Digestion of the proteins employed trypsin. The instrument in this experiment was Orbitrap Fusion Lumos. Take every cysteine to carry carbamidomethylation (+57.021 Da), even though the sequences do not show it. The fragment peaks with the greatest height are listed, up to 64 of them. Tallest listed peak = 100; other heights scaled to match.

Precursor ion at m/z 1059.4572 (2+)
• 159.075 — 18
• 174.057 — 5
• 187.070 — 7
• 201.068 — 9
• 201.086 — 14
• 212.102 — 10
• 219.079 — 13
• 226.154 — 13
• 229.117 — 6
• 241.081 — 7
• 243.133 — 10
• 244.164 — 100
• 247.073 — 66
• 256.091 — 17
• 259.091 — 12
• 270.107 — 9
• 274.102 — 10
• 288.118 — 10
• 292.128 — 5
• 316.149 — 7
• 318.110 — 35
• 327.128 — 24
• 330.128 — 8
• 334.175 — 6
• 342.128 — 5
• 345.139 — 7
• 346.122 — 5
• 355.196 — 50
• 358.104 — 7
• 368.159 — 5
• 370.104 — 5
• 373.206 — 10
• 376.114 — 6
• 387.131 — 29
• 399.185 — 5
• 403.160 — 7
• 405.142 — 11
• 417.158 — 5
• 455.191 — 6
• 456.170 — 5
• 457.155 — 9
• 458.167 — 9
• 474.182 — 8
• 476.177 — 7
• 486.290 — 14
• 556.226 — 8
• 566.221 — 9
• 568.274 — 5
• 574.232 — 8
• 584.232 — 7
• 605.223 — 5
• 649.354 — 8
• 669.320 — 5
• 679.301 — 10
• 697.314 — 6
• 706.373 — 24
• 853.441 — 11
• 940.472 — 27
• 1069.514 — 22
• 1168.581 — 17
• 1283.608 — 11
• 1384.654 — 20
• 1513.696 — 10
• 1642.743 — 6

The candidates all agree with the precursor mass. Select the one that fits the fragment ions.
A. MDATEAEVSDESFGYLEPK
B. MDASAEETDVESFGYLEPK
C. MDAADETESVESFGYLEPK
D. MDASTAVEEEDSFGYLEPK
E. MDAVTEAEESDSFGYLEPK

B - MDASAEETDVESFGYLEPK.

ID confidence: 0.99
Peak labels: int(AS) = 159.075, int(DA) = 187.070, int(AE) = 201.086, a2 = 219.079, y2-H2O = 226.154, int(VE) = 229.117, int(EE-H2O) = 241.081, int(LE) = 243.133, y2 = 244.164, b2 = 247.073, int(DAS-H2O) = 256.091, int(EE) = 259.091, int(SAE-H2O) = 270.107, int(DAS) = 274.102, int(SAE) = 288.118, int(SFG) = 292.128, int(TDV) = 316.149, b3 = 318.110, int(AEE) = 330.128, int(GYL) = 334.175, int(DASA) = 345.139, int(ETD) = 346.122, y3-H2O = 355.196, int(FGY) = 368.159, y3 = 373.206, b4-H2O = 387.131, b4 = 405.142, int(SAEE) = 417.158, int(SFGY) = 455.191, b5-H2O = 458.167, b5 = 476.177, y4 = 486.290, b6 = 605.223, y5 = 649.354, y6 = 706.373, y7 = 853.441, y8 = 940.472, y9 = 1069.514, y10 = 1168.581, y11 = 1283.608, y12 = 1384.654, y13 = 1513.696, y14 = 1642.743